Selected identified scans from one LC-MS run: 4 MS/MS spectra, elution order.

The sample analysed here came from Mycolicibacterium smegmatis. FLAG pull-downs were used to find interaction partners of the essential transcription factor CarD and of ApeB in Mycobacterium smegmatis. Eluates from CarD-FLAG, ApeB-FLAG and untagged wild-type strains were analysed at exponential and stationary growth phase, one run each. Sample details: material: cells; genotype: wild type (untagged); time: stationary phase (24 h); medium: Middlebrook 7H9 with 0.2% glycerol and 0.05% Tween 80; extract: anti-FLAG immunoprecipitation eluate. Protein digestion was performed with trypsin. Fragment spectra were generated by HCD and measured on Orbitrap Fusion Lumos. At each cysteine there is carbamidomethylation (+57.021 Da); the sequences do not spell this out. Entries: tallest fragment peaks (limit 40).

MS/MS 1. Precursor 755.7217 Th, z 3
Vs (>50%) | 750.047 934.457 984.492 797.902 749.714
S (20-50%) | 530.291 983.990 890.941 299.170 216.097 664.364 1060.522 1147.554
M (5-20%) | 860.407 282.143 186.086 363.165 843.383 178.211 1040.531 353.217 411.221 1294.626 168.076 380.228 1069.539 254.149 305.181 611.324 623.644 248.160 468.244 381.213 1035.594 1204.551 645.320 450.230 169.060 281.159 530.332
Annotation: b(2)-H2O (168.076), b(2)-NH3 (169.060), b(2) (186.086), y(2) (248.160), internal PGV (254.149), b(3)-H2O (281.159), b(3)-NH3 (282.143), b(3) (299.170), b(4)-H2O (380.228), b(4)-NH3 (381.213), y(3) (411.221), b(5)-NH3 (468.244), y(6) (664.364), p-H2O+++ (749.714), p-NH3+++ (750.047), y(15)++ (797.902), y(16)++ (890.941), y(17)++ (934.457), y(18)++ (983.990), y(18)++ iso1 (984.492), y(19)++ (1040.531), y(20)-NH3++ (1060.522)
Ranking: {"QGIVSWGSGCAQKNKPGVYTK": "high"}

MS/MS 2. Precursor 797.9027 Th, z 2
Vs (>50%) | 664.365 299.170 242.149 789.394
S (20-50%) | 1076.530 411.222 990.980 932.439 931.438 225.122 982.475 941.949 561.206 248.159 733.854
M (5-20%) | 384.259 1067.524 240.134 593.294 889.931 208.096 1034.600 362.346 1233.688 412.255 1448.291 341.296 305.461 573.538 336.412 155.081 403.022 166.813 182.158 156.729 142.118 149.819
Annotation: y(2) (248.159), y(3) (411.222), b(6) (561.206), y(6) (664.365), p-NH3++ (789.394), b(9) (931.438), y(9) (1034.600), y(11) (1233.688)
Ranking: {"GSGCAQKNKPGVYTK": "high"}

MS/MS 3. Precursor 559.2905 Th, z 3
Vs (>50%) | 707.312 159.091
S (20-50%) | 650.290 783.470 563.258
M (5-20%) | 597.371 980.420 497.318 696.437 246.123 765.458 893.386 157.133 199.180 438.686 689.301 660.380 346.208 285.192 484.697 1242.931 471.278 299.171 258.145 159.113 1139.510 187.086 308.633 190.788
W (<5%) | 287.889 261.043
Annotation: Imm-W (159.091), y(2)-NH3 (258.145), internal LQG (299.171), y(3) (346.208), y(8)-NH3++ (438.686), y(5) (563.258), b(6) (597.371), y(6) (650.290), y(7)-H2O (689.301), b(7) (696.437), y(7) (707.312), b(8)-H2O (765.458), b(8) (783.470), y(8) (893.386), y(9) (980.420)
Ranking: {"GKLQGIVSWGSGCAQK": "high"}

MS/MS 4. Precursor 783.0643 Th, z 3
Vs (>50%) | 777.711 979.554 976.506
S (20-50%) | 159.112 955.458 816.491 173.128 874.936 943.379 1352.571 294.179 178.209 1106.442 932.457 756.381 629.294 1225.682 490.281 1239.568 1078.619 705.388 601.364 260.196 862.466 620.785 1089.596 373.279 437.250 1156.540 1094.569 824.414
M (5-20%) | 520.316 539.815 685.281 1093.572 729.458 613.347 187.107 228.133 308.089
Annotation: y(8)++ (490.281), y(9)++ (539.815), y(5) (601.364), y(10)++ (613.347), y(6) (729.458), y(7) (816.491), y(8) (979.554), y(9) (1078.619), y(10) (1225.682)
Ranking: {"QPIM[Oxidation]NTNGSYFVYSKLNVQK": "high"}